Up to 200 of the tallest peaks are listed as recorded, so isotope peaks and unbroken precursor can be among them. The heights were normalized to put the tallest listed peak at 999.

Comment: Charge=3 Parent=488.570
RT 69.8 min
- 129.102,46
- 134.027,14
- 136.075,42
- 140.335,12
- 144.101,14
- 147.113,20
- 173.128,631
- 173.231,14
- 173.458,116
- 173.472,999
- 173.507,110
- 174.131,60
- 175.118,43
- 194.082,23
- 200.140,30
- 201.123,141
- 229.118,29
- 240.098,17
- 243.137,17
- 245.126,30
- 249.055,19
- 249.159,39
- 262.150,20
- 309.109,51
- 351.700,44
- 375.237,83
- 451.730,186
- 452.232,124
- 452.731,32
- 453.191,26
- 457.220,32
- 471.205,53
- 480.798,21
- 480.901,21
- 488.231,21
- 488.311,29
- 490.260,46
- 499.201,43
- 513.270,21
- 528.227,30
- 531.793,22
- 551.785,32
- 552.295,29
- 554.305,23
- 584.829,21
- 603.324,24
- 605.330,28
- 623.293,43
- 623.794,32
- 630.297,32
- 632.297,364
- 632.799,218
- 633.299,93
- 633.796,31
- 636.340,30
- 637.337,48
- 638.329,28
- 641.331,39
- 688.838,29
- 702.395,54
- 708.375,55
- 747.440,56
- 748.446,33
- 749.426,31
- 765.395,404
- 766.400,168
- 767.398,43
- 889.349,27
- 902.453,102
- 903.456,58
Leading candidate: SLC[Carboxymethyl]SLHGAFDLSR (very high, 99%)
Chemical formula: C62H98N18O21S
Share of listed intensity explained: 57%
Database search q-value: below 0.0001
Observed mass: 1462.688 Da
Marked peaks:
173.128  a2
175.118  y1
201.123  b2
229.118  internal-DL
245.126  y2-17
249.055  internal-C[Carboxymethyl]S
262.150  y2
375.237  y3
451.730  y8^2
452.232  y8^2 M+1
452.731  y8^2 M+2
490.260  y4
499.201  internal-C[Carboxymethyl]SLH
551.785  y10^2
623.293  y11-18^2
623.794  y11-18^2 M+1
632.297  y11^2
632.799  y11^2 M+1
633.299  y11^2 M+2
633.796  y11^2 M+3
637.337  y5
688.838  y12^2
708.375  y6
765.395  y7
766.400  y7 M+1
767.398  y7 M+2
902.453  y8
903.456  y8 M+1

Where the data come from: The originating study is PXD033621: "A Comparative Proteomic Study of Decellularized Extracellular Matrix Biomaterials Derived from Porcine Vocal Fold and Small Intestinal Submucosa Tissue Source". Derived from Sus scrofa. enzyme=trypsin. The measurements were made on Orbitrap Fusion.